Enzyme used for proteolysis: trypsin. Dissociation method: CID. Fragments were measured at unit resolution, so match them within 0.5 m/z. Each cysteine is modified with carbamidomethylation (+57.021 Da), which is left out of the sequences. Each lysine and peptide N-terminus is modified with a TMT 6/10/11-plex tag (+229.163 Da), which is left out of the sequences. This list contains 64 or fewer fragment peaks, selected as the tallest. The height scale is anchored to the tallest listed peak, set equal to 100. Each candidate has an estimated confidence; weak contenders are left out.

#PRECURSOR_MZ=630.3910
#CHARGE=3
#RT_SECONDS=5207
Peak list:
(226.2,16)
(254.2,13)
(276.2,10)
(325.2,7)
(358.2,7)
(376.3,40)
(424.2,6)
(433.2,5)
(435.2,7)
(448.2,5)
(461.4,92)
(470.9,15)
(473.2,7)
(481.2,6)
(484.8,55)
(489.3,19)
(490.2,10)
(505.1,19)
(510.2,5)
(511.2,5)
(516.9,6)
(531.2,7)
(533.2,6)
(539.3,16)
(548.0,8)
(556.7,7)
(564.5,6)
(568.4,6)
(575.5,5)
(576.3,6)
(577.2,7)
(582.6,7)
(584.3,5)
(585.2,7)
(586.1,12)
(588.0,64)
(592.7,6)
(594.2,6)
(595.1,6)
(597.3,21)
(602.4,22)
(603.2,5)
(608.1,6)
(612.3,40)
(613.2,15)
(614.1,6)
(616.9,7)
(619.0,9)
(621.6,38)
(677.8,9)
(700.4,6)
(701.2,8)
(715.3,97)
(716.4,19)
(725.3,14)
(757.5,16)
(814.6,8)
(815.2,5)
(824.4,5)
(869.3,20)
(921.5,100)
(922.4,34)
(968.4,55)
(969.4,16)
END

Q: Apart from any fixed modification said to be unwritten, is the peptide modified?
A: None to report.

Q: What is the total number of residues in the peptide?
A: 16 residues in total.

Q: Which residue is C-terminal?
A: R, that is, arginine.

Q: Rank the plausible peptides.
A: PGAFIPGVPVQPVLLR
Assignment confidence: fairly high

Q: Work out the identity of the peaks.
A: 461.4 is y8^2+; 484.8 is b8^2+; 533.2 is b9^2+; 539.3 is y10^2+; 584.3 is b4-H2O; 588.0 is y11^2+; 597.3 is y5; 715.3 is b5; 716.4 is b5 M+1; 725.3 is y6; 824.4 is y7; 869.3 is b7; 921.5 is y8; 922.4 is y8 M+1; 968.4 is b8; 969.4 is b8 M+1